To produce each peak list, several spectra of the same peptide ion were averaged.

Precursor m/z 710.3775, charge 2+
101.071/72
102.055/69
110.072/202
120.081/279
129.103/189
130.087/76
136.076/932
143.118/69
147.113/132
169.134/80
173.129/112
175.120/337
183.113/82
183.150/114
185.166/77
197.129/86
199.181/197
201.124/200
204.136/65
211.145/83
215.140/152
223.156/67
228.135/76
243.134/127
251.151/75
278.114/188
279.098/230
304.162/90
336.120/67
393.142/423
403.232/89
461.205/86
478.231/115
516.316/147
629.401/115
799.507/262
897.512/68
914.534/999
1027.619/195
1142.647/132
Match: GGYDIN(deam)GLILVER (0.99)
Elemental formula: C63H102N16O21
Theoretical neutral mass: 1418.7405 Da
Order not fixed by the main ion series: G1-Y3, G7-L8
Annotated peaks: 102.055 -> Imm-E, 136.076 -> Imm-Y, 175.120 -> y1, 278.114 -> b3, 279.098 -> int YD, 304.162 -> y2, 336.120 -> int GYD, 393.142 -> b4, 403.232 -> y3, 516.316 -> y4, 629.401 -> y5, 799.507 -> y7, 897.512 -> y8-NH3, 914.534 -> y8, 1027.619 -> y9, 1142.647 -> y10

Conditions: The analysed material came from Escherichia coli. Fragmentation mode: HCD.